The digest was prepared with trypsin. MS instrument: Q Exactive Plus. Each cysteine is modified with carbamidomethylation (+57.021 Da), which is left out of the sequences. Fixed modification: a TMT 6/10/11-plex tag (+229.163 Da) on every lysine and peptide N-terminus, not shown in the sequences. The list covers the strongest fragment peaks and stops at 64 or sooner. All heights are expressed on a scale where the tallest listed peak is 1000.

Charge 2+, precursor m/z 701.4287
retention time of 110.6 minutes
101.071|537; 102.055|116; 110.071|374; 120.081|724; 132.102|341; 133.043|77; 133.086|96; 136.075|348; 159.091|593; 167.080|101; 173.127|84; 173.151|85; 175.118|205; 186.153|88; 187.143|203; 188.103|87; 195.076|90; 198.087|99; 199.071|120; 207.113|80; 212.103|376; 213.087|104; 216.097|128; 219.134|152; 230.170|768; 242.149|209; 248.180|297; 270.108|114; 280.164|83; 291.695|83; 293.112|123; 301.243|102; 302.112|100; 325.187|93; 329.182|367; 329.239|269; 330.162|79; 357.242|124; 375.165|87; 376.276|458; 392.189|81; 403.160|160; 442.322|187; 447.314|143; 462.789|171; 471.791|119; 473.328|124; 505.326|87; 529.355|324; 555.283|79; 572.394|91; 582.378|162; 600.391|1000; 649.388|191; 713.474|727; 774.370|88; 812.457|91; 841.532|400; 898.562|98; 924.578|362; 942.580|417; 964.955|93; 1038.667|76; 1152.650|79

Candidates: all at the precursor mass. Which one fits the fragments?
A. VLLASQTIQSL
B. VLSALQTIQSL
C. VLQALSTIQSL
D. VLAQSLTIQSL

Candidate B. Matches (b and y ions) = 7 for A, 9 for B, 6 for C and 6 for D.

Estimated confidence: 99%
Fragment ions: 600.391 (b(4)), 230.170 (intact tag), 713.474 (b(5)), 101.071 (imm(Q)), 942.580 (b(7)), 841.532 (b(6)), 329.182 (y(3)-H2O), 924.578 (b(7)-H2O), 132.102 (y(1)), 529.355 (b(3)), 329.239 (b(1)), 442.322 (b(2)), 582.378 (b(4)-H2O), 219.134 (y(2)), 301.243 (a(1)), 572.394 (a(4)), 330.162 (y(3)-NH3)